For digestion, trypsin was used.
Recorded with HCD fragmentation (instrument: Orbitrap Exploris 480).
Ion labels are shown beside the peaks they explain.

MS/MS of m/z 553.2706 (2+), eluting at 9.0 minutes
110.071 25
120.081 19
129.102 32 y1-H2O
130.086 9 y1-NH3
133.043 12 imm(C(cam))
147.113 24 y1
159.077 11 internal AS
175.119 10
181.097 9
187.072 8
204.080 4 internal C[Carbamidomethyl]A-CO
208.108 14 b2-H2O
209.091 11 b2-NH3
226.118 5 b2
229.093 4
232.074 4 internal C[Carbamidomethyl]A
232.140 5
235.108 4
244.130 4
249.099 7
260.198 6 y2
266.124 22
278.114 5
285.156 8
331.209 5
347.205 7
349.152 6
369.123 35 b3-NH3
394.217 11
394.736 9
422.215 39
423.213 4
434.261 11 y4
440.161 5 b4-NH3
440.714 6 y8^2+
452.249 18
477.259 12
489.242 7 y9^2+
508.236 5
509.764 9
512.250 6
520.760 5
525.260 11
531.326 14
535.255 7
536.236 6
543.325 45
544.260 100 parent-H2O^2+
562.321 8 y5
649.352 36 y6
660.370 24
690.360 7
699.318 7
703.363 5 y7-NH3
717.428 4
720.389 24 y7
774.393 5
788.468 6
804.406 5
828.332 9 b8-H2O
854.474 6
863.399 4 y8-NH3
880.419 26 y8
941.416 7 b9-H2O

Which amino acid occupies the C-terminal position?
K, lysine.

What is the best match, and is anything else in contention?
QPC[Carbamidomethyl]ASQSSLK
Estimated probability: 99%
Runners-up: nothing close

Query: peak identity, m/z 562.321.
Peak at m/z 562.321, assigned y5: the last 5 residues (QSSLK), charge 1+.

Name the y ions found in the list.
y1, y2, y4, y5, y6, y7, y8 and y9.

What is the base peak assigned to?
m/z 544.260 = parent-H2O^2+; the whole peptide after loss of water.

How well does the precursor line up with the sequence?
The error is +3.0 ppm, given a calculated m/z of 553.2690.